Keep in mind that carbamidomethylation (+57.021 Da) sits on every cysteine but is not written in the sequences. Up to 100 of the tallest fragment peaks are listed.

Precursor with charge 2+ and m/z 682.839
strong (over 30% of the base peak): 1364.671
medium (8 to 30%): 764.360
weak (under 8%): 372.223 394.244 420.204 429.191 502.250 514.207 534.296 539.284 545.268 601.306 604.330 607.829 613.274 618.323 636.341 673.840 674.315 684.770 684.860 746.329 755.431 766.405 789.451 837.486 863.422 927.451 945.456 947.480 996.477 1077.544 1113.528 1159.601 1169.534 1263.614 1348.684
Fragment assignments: y4 at 420.20, b4 at 502.25, y9++ at 539.28, int K[hydroxyisobutyryl]VCA at 545.27, b5 at 601.31, y6 at 604.33, parent-H2O++ at 673.84, parent-NH3++ at 674.32, y7 at 764.36, y8 at 863.42, b8-H2O at 927.45, b8 at 945.46, y9 at 1077.54, b10-H2O at 1113.53, y11 at 1263.61, parent at 1364.67
Top candidate: TGEK[hydroxyisobutyryl]VCALGESK
Confidence in the match: 0.90
Next best: nothing close
Formula: C56H97N15O22S; Cleavages seen: 6 of 11; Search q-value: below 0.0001; Protein's organism: Mus musculus; Neutral mass: 1363.663 Da

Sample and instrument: The sample was obtained from Mus musculus. The proteins were cleaved with trypsin. The measurements were made on timsTOF Pro. Charge deconvolution was applied to those fragments whose charge was readable.